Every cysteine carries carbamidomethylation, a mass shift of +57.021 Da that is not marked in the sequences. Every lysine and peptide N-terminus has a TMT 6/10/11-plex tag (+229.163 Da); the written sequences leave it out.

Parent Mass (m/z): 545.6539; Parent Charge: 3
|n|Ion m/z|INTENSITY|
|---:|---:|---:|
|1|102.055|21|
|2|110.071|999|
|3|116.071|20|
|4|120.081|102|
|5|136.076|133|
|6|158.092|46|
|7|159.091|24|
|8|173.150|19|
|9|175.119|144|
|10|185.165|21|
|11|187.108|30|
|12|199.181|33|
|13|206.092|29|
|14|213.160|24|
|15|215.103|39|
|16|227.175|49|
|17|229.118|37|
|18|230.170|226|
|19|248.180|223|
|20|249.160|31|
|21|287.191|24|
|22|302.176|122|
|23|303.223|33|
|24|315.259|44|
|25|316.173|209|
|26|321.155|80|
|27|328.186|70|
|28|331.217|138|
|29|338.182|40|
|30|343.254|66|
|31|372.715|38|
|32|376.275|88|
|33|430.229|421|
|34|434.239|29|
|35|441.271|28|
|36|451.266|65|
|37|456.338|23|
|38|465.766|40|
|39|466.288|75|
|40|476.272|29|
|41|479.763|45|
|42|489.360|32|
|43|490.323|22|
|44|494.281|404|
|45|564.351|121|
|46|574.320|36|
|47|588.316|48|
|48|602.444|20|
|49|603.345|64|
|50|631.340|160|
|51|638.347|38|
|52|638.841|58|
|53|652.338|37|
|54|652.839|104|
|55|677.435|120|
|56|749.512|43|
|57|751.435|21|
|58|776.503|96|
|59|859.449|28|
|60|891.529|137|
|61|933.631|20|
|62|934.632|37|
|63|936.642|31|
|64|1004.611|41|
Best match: TYHLDVLLLYR 99%
Mods: only the fixed ones | Molecular formula: C75[13C]4H124N17[15N]O19 | Precursor mass error: +0.2 ppm | Intensity explained: 75% | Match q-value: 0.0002 | Protein match: Ependymin (LOC100699761, I3KPN7) | Precursor neutral mass: 1633.940 Da | Order taken from the database: none
What each peak is: {"y1 +R": 175.12, "y2 +Y": 338.18, "y3 +L": 451.27, "y4 +L": 564.35, "y5 +L": 677.44, "y6 +V": 776.50, "y7 +D": 891.53, "y8 +L": 1004.61, "b1 +T": 331.22, "b2 +Y": 494.28, "b3 +H": 631.34, "b3++": 316.17, "b4++ +L": 372.72, "b5 +D": 859.45, "b5++": 430.23, "b6++ +V": 479.76, "y1-NH3": 158.09, "y2-NH3": 321.16, "y3-NH3": 434.24, "b2-H2O": 476.27, "a1": 303.22, "a2": 466.29, "a3": 603.35, "internal VL-CO": 185.17, "internal DV-CO": 187.11, "internal LL-CO": 199.18, "internal VL": 213.16, "internal DV": 215.10, "internal LL": 227.18, "internal LD": 229.12, "internal LDV": 328.19, "internal LDVL": 441.27, "Imm-H": 110.07, "Imm-Y": 136.08, "cleaved tag": 230.17}

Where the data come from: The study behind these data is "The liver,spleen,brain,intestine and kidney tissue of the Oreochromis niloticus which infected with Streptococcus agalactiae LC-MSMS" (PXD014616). The sample comes from Oreochromis niloticus niloticus. Nile tilapia were infected with a virulent Streptococcus agalactiae strain (HN016) or its attenuated passage-derived strain (YM001), alongside uninfected controls, to study how the pathogen causes acute meningitis. Host tissues were analysed by TMT-labelled quantitative proteomics with high-pH peptide fractionation. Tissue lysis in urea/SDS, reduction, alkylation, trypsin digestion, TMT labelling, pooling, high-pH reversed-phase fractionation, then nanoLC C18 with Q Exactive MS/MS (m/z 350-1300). Recorded for this sample: fraction: 10. The proteins underwent trypsin digestion. These are HCD spectra acquired on Q Exactive.